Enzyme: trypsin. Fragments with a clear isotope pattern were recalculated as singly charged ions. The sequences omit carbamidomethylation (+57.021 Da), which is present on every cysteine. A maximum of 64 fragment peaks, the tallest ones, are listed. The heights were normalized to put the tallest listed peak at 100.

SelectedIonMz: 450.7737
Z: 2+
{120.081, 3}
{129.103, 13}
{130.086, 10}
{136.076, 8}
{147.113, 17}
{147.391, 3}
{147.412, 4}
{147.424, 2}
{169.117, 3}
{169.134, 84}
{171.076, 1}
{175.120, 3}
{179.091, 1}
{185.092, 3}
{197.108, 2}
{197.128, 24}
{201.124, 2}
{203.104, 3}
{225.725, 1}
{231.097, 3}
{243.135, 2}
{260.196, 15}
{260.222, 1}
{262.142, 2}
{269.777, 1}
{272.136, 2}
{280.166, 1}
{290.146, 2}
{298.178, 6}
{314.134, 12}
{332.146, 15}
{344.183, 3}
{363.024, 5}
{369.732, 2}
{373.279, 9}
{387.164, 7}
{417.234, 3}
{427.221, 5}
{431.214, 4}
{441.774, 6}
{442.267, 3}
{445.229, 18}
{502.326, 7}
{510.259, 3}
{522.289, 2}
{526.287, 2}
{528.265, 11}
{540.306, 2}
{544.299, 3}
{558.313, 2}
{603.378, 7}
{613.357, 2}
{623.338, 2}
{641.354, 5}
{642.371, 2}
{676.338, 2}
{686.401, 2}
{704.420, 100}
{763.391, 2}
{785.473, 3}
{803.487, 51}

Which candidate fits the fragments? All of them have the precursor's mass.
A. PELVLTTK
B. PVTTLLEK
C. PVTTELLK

Answer: C
b and y ions matched: 2 for A, 7 for B and 11 for C.

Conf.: 0.99
Annotation: 129.103 -> y1-H2O, 130.086 -> y1-NH3, 147.113 -> y1, 169.134 -> a2, 185.092 -> internal TT-H2O, 197.128 -> b2, 201.124 -> internal VT, 203.104 -> internal TT, 231.097 -> internal TE, 243.135 -> internal EL, 260.196 -> y2, 280.166 -> b3-H2O, 298.178 -> b3, 314.134 -> internal TTE-H2O, 332.146 -> internal TTE, 344.183 -> internal TEL, 373.279 -> y3, 431.214 -> internal VTTE, 441.774 -> p-H2O++, 442.267 -> p-NH3++, 445.229 -> internal TTEL, 502.326 -> y4, 510.259 -> b5-H2O, 528.265 -> b5, 603.378 -> y5, 613.357 -> a6, 623.338 -> b6-H2O, 641.354 -> b6, 686.401 -> y6-H2O, 704.420 -> y6, 785.473 -> y7-H2O, 803.487 -> y7